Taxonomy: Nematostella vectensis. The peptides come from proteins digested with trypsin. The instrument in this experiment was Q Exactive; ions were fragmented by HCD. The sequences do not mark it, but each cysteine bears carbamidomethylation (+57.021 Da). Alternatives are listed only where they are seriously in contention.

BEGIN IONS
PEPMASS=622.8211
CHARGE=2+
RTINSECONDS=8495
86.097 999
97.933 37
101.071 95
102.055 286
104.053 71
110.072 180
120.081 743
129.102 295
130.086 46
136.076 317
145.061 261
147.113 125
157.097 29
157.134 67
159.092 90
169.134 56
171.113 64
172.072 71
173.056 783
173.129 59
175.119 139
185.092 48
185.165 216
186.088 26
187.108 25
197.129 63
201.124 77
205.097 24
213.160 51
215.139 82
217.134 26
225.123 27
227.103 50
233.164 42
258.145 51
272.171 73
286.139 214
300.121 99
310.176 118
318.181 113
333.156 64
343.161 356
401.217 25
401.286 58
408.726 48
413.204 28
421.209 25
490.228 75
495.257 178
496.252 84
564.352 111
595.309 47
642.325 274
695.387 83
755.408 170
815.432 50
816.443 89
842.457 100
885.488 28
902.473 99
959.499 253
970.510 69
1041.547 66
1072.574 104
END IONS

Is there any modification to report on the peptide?
Yes, it has carbamylation on the N-terminus.

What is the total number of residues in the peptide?
10 residues long.

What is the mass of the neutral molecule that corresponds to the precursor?
Taking the proton mass 1.00728 off the m/z and then multiplying by 2 gives 1243.628 Da.

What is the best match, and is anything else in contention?
(+43.01)-EIGFLFGQYK
Confidence: fairly high

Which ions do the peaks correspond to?
147.113	y1 +K
310.176	y2 +Y
495.257	y4 +GQ
642.325	y5 +F
755.408	y6 +L
902.473	y7 +F
959.499	y8 +G
1072.574	y9 +I
173.056	b1 +(+43.01)-E
286.139	b2 +I
343.161	b3 +G
490.228	b4 +F
129.102	y1-H2O
130.086	y1-NH3
421.209	y3-NH3
145.061	a1
258.145	a2
171.113	int IG
186.088	int GQ
205.097	int GF
318.181	int IGF
333.156	int FGQ
86.097	imm L/I
101.071	imm Q
102.055	imm E
120.081	imm F
136.076	imm Y

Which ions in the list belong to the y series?
y1, y2, y4, y5, y6, y7, y8 and y9.

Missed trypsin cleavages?
Zero.

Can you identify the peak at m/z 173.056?
mz=173.056; ion=b1; description=the first residue (E), charge 1+